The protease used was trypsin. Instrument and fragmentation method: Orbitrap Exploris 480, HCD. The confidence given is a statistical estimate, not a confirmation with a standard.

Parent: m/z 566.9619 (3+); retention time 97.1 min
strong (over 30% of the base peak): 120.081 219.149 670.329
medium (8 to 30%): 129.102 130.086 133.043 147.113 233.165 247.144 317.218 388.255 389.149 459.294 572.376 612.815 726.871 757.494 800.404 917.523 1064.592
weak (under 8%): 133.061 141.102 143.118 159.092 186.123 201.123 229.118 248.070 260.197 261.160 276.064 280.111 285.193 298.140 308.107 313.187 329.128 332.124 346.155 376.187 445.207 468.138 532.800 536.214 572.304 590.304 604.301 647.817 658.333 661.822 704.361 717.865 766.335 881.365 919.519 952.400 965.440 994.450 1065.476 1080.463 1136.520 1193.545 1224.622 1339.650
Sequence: VFLDC[+57.0215]FC[+57.0215]K[+57.0215]IAAGIK
Confidence: 0.90
PTMs: carbamidomethylation on C5, carbamidomethylation on C7 and carbamidomethylation on K8
Chemical formula: C77H123N19O20S2
Precursor mass error: +0.3 ppm
Explained intensity: 87%
Bonds covered: 13 of 13
Observed mass: 1697.864 Da
Residues the ladder does not order: none
Assigned peaks:
mz,ion
147.113,y1
260.197,y2
317.218,y3
388.255,y4
459.294,y5
572.376,y6
757.494,y7
917.523,y8
1064.592,y9
532.800,y9(2+)
1224.622,y10
612.815,y10(2+)
1339.650,y11
670.329,y11(2+)
726.871,y12(2+)
800.404,y13(2+)
247.144,b2
129.102,y1-H2O
130.086,y1-NH3
604.301,y10-NH3(2+)
717.865,y12-H2O(2+)
219.149,a2
201.123,internal-LD-CO
229.118,internal-LD
233.165,internal-FL-CO
248.070,internal-DC[+57.0215]-CO
261.160,internal-FL
276.064,internal-DC[+57.0215]
280.111,internal-C[+57.0215]F-CO
308.107,internal-C[+57.0215]F
313.187,internal-IAAG
346.155,internal-C[+57.0215]K[+57.0215]
376.187,internal-FLD
389.149,internal-LDC[+57.0215]
468.138,internal-C[+57.0215]FC[+57.0215]
536.214,internal-FLDC[+57.0215]
120.081,F immonium
133.043,C(cam) immonium